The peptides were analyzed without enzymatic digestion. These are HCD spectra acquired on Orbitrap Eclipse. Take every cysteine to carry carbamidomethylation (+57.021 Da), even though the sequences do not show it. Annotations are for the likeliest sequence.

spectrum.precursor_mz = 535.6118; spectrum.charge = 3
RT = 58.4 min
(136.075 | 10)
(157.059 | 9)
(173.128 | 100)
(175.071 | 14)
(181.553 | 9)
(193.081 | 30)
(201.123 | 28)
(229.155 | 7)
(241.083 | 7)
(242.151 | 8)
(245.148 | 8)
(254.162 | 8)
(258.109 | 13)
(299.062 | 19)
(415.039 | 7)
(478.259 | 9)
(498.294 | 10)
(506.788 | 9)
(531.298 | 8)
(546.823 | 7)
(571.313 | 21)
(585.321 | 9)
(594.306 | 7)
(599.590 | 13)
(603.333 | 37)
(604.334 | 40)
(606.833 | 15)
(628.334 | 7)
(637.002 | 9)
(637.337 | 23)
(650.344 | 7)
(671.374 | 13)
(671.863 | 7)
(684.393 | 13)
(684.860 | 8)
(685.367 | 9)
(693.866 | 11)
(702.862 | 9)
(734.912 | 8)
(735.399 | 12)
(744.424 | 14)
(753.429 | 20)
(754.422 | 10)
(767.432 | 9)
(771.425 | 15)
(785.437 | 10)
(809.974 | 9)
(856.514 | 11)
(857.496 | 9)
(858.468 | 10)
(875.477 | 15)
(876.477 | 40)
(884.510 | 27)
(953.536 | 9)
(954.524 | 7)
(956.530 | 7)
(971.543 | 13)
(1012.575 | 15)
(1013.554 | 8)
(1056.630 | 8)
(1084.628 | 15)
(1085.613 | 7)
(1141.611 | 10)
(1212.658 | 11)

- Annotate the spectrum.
  193.081 (y2+), 702.862 (y13++), 201.123 (b2+), 785.437 (b7+), 884.510 (b8+), 971.543 (b9+), 1084.628 (b10+), 1212.658 (b11+), 606.833 (b11++), 671.374 (b12++), 175.071 (y2-H2O+), 693.866 (y13-H2O++), 767.432 (b7-H2O+), 953.536 (b9-H2O+), 954.524 (b9-NH3+), 173.128 (a2+), 856.514 (a8+), 1056.630 (a10+), 585.321 (internal PRFPS)

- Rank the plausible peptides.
  SLPRFPSVSLQEASS
Conf.: confident, 99%

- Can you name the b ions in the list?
  b2, b7, b8, b9, b10, b11 and b12.

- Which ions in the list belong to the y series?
  y2 and y13.

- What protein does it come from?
  Proline-rich protein 4 (PRR4, Q16378), residues 103 to 117.